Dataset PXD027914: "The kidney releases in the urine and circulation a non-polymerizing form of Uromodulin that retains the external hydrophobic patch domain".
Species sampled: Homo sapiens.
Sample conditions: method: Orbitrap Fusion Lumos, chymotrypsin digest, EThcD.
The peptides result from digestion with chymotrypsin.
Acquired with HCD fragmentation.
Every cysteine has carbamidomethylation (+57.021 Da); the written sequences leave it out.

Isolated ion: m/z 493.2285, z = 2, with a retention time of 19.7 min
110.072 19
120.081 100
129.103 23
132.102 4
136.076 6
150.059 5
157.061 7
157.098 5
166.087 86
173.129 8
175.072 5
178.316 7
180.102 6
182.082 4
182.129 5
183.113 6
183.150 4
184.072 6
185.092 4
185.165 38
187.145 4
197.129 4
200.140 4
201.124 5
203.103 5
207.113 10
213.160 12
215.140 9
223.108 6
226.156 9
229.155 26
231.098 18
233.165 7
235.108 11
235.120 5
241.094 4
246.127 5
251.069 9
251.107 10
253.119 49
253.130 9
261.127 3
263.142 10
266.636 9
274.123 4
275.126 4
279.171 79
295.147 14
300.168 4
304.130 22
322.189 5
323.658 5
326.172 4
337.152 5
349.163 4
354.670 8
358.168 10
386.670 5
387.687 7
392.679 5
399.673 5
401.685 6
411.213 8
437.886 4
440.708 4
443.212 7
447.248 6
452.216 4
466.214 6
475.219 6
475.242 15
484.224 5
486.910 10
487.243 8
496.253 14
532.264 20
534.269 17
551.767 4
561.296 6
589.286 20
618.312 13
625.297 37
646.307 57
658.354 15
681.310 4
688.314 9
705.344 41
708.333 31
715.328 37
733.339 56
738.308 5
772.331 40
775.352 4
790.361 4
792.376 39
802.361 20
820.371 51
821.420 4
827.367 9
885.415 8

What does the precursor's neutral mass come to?
984.442 Da, the result of (m/z minus 1.00728) times 2.

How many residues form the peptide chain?
It has 11 residues.

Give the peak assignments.
166.087 = y1; 253.119 = y2; 772.331 = y9; 475.242 = b5; 532.264 = b6; 266.636 = b6++; 589.286 = b7; 295.147 = b7++; 646.307 = b8; 323.658 = b8++; 733.339 = b9; 820.371 = b10; 235.108 = y2-H2O; 715.328 = b9-H2O; 358.168 = b9-H2O++; 802.361 = b10-H2O; 401.685 = b10-H2O++; 447.248 = a5; 618.312 = a8; 705.344 = a9; 792.376 = a10; 484.224 = prec-H2O++; 157.061 = int SS-H2O; 175.072 = int SS; 120.081 = immonium F

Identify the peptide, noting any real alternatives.
RGGGFGGGSSF
Chance of being right: 0.99

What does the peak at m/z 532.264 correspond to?
m/z 532.264 is labelled b6, which refers to the first 6 residues (RGGGFG), charge 1+.

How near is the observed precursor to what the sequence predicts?
The calculated m/z is 493.2279, so the error is +1.1 ppm.

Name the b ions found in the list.
b5, b6, b7, b8, b9 and b10.